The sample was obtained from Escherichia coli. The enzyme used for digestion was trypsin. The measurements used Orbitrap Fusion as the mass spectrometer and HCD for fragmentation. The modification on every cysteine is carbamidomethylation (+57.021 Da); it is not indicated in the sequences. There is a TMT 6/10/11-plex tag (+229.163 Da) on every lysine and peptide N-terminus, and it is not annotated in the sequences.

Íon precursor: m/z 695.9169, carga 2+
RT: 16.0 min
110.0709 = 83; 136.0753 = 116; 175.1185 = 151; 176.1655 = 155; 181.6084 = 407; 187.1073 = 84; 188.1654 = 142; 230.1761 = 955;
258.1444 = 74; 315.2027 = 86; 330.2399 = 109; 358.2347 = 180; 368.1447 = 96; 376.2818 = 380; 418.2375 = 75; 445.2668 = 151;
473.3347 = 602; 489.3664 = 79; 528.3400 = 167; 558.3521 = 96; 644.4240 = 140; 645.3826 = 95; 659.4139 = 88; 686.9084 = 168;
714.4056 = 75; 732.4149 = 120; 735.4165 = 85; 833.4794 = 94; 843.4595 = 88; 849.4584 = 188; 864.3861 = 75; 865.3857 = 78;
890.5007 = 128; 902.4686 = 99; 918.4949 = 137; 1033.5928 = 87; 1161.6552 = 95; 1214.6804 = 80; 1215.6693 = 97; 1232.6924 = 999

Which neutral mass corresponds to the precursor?
That works out to 1389.819 Da: (m/z − 1.00728) × 2.

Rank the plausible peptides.
QSLSSWPK (very strong, 99%)

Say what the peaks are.
a1 (330.2399); b1 (358.2347); y1 (376.2818); b2 (445.2668); y2 (473.3347); b3 (558.3521); b4 (645.3826); y3 (659.4139); precursor-18^2+ (686.9084); b5-18 (714.4056); b5 (732.4149); y5 (833.4794); a6 (890.5007); b6 (918.4949); y7 (1033.5928)

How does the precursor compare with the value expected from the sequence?
We calculate m/z 695.9084, so the error is +12.3 ppm.

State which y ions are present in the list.
y1, y2, y3, y5 and y7.